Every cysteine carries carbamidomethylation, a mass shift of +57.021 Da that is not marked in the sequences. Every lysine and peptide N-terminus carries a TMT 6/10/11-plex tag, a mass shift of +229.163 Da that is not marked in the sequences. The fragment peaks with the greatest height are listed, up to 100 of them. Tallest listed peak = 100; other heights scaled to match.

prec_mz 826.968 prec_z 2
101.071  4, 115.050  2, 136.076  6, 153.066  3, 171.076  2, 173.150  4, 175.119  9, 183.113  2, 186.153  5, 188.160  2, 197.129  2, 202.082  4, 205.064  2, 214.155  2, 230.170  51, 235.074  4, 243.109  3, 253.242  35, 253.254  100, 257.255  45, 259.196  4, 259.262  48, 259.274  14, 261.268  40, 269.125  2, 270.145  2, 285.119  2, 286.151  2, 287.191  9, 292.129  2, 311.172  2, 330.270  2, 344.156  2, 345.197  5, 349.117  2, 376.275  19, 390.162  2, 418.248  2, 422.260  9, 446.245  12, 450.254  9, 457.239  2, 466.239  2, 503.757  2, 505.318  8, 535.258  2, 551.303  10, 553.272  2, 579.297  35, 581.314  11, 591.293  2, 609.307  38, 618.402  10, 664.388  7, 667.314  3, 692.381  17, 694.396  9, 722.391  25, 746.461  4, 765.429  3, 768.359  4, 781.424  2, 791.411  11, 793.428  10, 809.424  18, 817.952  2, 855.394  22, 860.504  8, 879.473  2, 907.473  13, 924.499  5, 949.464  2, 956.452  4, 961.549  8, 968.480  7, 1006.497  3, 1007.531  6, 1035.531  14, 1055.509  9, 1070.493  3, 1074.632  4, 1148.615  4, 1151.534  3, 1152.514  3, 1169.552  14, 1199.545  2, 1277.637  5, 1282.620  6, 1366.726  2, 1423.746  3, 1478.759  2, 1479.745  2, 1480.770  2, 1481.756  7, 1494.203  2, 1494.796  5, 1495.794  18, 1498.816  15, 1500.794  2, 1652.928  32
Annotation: 376.28 -> y1 +K; 505.32 -> y2 +E; 618.40 -> y3 +L; 746.46 -> y4 +Q; 860.50 -> y5 +N; 961.55 -> y6 +T; 1074.63 -> y7 +L; 287.19 -> b1 +G; 450.25 -> b2 +Y; 579.30 -> b3 +E; 692.38 -> b4 +L; 793.43 -> b5 +T; 907.47 -> b6 +N; 1035.53 -> b7 +Q; 1148.62 -> b8 +L; 259.20 -> a1; 422.26 -> a2; 551.30 -> a3; 664.39 -> a4; 765.43 -> a5; 879.47 -> a6; 1007.53 -> a7; 1652.93 -> parent; 344.16 -> TNQ internal; 457.24 -> LTNQ internal; 101.07 -> imm Q; 136.08 -> imm Y; 230.17 -> cleaved tag
Call: GYELTNQLEK (very high, 99%)
Modified residues: only the fixed ones; Calculated mass: 1651.9187 Da; Intensity explained: 33%; Bond coverage: 9 of 9; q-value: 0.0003; From protein: 26S proteasome regulatory subunit RPN3 (MGAL_10B088474, A0A8B6GHX0); Position in protein: 212-221; Neutral mass: 1651.921 Da

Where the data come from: The sample was prepared from Mytilus galloprovincialis. Experimental condition: material: oocytes; multiplexed conditions: seawater control, DMSO 1.5 M, ethylene glycol 1.5 M, each cryoprotectant with flash freezing or monitored slow freezing; fraction: 4. Digest: trypsin. The spectra were recorded on LTQ Orbitrap Elite.